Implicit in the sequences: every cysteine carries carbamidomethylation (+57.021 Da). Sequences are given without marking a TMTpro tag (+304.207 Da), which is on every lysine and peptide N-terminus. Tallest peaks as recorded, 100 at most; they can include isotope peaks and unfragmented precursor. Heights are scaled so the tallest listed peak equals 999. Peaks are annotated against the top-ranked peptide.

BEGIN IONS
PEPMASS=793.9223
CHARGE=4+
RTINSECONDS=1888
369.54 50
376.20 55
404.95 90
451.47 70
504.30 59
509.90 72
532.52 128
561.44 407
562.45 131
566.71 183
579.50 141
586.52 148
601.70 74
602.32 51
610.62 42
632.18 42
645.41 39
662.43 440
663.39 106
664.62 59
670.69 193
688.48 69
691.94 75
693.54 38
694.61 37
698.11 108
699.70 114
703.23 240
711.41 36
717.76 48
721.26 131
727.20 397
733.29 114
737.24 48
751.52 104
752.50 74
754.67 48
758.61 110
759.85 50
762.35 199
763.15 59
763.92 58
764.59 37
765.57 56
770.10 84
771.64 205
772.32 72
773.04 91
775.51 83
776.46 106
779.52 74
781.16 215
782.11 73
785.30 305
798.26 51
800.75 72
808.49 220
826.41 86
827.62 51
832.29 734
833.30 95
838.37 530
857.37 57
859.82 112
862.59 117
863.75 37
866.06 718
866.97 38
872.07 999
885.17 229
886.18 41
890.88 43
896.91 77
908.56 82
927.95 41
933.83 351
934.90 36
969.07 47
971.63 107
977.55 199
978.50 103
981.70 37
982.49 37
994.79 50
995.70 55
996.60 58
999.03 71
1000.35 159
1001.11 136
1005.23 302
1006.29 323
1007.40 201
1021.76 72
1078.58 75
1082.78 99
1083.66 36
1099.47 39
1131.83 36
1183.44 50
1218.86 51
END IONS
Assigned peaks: [(579.50, "y2 +QK"), (751.52, "y4 +GD"), (532.52, "y13³⁺"), (885.17, "y15²⁺ +SS"), (808.49, "b2 +KA"), (404.95, "b2²⁺"), (1131.83, "b5 +PLL"), (703.23, "b8²⁺ +ASD"), (933.83, "b14²⁺"), (733.29, "y4-H2O"), (561.44, "y14³⁺ or y2-H2O")]
Top candidate: KAPLLASDSSSSGGSHSEDGDQK
Match probability: 99%
Mods: only the fixed ones
Chemical formula: C114[13C]21H221N31[15N]6O49
Calculated monoisotopic mass: 3171.6465 Da
Bonds covered: 7 of 22
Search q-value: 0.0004
Protein's organism: Homo sapiens
Measured neutral mass: 3171.660 Da
Stretches of unproven order: K1-A2, P3-L5, A6-D8, S11-G14, S15-D19, G20-D21, Q22-K23

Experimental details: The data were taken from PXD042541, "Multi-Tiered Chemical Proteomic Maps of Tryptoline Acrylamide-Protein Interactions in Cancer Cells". Organism(s): Homo sapiens. Sample details: strain: Ramos; material: cells. Peptides were produced with trypsin as the protease. The experiment used CID for fragmentation. Fragment tolerance: 0.5 m/z.